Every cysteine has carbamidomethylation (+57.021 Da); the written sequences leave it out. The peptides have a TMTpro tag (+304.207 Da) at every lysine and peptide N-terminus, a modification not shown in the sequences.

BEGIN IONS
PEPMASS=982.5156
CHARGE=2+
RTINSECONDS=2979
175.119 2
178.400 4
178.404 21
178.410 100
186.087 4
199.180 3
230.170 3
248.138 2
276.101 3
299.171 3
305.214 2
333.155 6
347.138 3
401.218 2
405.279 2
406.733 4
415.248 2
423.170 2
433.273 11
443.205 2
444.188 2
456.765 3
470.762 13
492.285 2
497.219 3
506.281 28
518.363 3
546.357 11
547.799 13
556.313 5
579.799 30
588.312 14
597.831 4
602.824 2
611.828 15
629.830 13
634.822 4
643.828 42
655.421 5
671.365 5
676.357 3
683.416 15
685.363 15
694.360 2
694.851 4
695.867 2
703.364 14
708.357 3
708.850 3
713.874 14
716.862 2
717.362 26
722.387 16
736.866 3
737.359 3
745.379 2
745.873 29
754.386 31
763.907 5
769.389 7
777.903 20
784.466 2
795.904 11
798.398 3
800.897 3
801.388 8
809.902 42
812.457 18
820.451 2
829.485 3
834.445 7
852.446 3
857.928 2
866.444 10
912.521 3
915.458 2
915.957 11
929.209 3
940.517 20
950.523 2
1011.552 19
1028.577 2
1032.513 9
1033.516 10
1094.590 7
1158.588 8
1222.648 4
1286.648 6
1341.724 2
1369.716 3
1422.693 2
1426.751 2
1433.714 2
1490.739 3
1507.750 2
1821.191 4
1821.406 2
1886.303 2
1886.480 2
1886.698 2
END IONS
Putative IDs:
1) QLHEQAM[+15.9949]QFGQLLT 0.99
Formula: C80[13C]7H139N21[15N]2O26S
Taxon: Homo sapiens
Order taken from the database: L13-T14
Ion assignments: 299.171 (int. GQL), 305.214 (whole tag), 333.155 (int. QFG), 347.138 (int. QAM[+15.9949]), 405.279 (a1+), 423.170 (int. M[+15.9949]QF), 433.273 (b1+), 518.363 (a2+), 546.357 (b2+), 579.799 (b7++), 634.822 (b8-H2O++), 643.828 (b8++), 655.421 (a3+), 683.416 (b3+), 708.357 (b9-H2O++), 708.850 (b9-NH3++), 717.362 (b9++), 736.866 (b10-H2O++), 737.359 (b10-NH3++), 745.873 (b10++), 784.466 (a4+), 800.897 (b11-H2O++), 801.388 (b11-NH3++), 809.902 (b11++), 812.457 (b4+), 857.928 (b12-NH3++), 866.444 (b12++), 912.521 (a5+), 940.517 (b5+), 1011.552 (b6+), 1094.590 (b7-CH4SO+), 1158.588 (b7+), 1222.648 (b8-CH4SO+), 1286.648 (b8+), 1369.716 (b9-CH4SO+), 1433.714 (b9+), 1490.739 (b10+)

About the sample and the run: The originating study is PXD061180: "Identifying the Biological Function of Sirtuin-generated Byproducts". Taxon: Homo sapiens. Sample conditions: strain: HCT116; material: cell lysate; extract: soluble fraction after 48-58 °C heat gradient; multiplexed treatments: water control, O-acetyl-ADP-ribose, ADP-ribose, nicotinamide, NAD, AMP (1 mM each). Protein digestion was performed with trypsin. Fragment spectra were generated by HCD and measured on Orbitrap Fusion Lumos.